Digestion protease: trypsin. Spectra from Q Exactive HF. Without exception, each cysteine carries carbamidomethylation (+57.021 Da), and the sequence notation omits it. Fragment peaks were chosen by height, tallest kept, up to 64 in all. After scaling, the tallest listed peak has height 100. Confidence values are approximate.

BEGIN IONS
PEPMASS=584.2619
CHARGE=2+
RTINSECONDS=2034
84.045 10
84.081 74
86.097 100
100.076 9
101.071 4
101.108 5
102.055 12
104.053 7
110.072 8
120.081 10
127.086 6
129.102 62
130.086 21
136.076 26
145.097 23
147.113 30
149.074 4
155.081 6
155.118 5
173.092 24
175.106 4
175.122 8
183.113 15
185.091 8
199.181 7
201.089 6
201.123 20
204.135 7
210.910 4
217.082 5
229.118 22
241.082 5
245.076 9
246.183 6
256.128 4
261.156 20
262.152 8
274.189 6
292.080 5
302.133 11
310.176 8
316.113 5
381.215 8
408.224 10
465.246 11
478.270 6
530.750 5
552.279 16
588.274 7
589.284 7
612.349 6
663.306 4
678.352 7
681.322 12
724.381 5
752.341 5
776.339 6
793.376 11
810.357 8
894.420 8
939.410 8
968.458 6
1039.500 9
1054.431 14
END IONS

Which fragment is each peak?
y_1 at 147.113, y_2 at 204.135, y_3 at 261.156, y_4 at 408.224, y_5 at 465.246, y_6 at 552.279, y_7 at 681.322, y_8 at 810.357, y_9 at 939.410, y_10 at 1054.431, b_2 at 229.118, y_1-18 at 129.102, y_1-17 at 130.086, y_7-18 at 663.306, a_2 at 201.123, imm(E-18) at 84.045, imm(K-17) at 84.081, imm(L/I) at 86.097, imm(K) at 101.108, imm(E) at 102.055, imm(F) at 120.081

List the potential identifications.
  IDEEESGFGGK	very high, 99%

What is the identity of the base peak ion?
m/z 86.097 = imm(L/I); the immonium ion of leucine or isoleucine.

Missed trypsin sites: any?
None.